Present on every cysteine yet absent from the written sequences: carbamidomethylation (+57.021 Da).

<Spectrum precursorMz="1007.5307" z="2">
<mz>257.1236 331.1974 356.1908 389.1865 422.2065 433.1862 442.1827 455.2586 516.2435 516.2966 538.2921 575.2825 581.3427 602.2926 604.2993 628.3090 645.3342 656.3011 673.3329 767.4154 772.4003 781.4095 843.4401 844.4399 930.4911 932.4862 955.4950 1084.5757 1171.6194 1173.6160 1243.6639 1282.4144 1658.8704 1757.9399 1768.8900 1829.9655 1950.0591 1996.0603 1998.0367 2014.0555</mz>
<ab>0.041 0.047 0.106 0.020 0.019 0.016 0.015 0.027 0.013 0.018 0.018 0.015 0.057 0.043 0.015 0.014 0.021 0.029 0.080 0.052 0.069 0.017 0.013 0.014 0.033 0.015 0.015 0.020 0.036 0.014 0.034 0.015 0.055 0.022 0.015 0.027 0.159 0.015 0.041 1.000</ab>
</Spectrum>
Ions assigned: 257.12 [b3], 331.20 [y3], 356.19 [b4], 389.19 [int. M[Oxidation]AVA], 455.26 [b5], 581.34 [y5], 602.29 [b6], 645.33 [a7], 656.30 [b7-NH3], 673.33 [b7], 767.42 [y6], 772.40 [b8], 843.44 [b9], 844.44 [b9 isotope], 930.49 [y7], 1084.58 [b11], 1171.62 [y9], 1658.87 [y14], 1757.94 [y15], 2014.06 [p]
Peptide candidates:
1. NAAVVM[Oxidation]AVAQLYWHISPK - 0.99
Modifications: oxidation on M6 | Formula: C93H144N24O24S | Precursor mass error: -1.9 ppm | Protein match: AP-3 complex subunit beta-1 (Ap3b1, Q9Z1T1) | Protein positions: 313-330 | Measured neutral mass: 2013.047 Da

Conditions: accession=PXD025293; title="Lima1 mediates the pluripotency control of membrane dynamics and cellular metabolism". Taxon: Mus musculus. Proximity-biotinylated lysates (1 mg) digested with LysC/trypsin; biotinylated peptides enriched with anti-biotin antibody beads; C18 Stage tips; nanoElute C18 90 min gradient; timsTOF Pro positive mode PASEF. Sample details: treatment: proximity-dependent biotinylation of Lima1 interactors; extract: anti-biotin antibody enrichment of biotinylated peptides. The protein sample was treated with trypsin for digestion. Recorded on timsTOF Pro. The software merged each recognised isotope cluster into one peak at charge 1.